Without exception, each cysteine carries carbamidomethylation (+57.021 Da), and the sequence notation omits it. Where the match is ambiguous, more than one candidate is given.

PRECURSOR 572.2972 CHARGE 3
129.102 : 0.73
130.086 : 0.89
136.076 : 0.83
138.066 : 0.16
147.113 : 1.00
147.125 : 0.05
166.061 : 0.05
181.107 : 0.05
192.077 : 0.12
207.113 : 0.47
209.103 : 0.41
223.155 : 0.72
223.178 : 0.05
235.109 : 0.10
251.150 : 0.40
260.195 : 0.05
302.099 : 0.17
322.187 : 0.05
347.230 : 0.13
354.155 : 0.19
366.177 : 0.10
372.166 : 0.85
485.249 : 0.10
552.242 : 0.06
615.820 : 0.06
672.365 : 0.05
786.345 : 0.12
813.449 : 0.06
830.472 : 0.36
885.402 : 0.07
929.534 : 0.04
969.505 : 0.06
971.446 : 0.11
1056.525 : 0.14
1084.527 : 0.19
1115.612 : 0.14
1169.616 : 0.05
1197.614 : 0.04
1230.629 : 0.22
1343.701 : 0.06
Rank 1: YAHIDGEVPRTESLK - firm
Chemical formula: C75H119N21O25; Monoisotopic mass: 1713.8686 Da; Precursor mass error: +0.7 ppm; Cleavages seen: 9 of 14; Residues whose order the peaks leave open: Y1-A2, G6-E7, P9-E12
Labelled peaks: y1-H2O (129.102); y1-NH3 (130.086); imm. Y (136.076); y1 (147.113); internal AH-CO (181.107); a2 (207.113); internal AH (209.103); internal HI-CO (223.155); b2 (235.109); internal HI (251.150); y2 (260.195); internal DGE (302.099); internal AHI (322.187); y3 (347.230); b3-H2O (354.155); internal HID (366.177); b3 (372.166); b4 (485.249); y11 2+ (615.820); y12 2+ (672.365); b7 (786.345); y7-NH3 (813.449); y7 (830.472); b8 (885.402); y8 (929.534); y10 (1115.612); y11 (1230.629); y12 (1343.701)

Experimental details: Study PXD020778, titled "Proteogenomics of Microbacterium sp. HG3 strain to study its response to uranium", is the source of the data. Sample: Microbacterium sp. Sample conditions: strain: HG3. Digestion: trypsin. Data acquired on Q Exactive HF.